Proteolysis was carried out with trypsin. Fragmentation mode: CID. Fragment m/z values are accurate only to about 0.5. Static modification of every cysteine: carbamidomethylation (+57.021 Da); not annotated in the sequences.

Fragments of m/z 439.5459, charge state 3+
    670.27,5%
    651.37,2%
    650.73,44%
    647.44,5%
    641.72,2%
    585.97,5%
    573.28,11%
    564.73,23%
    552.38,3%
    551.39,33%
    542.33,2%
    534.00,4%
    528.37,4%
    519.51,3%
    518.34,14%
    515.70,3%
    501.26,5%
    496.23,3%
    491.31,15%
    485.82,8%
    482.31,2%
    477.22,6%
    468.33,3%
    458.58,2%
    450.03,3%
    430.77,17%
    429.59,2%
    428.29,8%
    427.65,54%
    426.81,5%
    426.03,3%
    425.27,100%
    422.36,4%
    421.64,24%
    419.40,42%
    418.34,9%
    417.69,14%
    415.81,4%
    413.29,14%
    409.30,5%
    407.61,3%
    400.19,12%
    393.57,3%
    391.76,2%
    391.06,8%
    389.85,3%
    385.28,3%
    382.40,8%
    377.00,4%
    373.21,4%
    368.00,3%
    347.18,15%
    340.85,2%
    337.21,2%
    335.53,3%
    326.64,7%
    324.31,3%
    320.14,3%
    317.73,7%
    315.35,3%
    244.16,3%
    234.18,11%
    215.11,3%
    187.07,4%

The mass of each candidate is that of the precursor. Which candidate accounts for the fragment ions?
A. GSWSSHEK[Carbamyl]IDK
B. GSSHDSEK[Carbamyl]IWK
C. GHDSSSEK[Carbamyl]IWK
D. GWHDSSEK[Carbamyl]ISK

D
The counts of b and y ions that match are 4 for A, 2 for B, 2 for C and 15 for D.

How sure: good
Marked peaks: 234.18 -> y2, 244.16 -> b2, 347.18 -> y3, 400.19 -> b7^2+, 485.82 -> b8^2+, 496.23 -> b4, 518.34 -> y4, 519.51 -> y4 iso1, 647.44 -> y5, 670.27 -> b6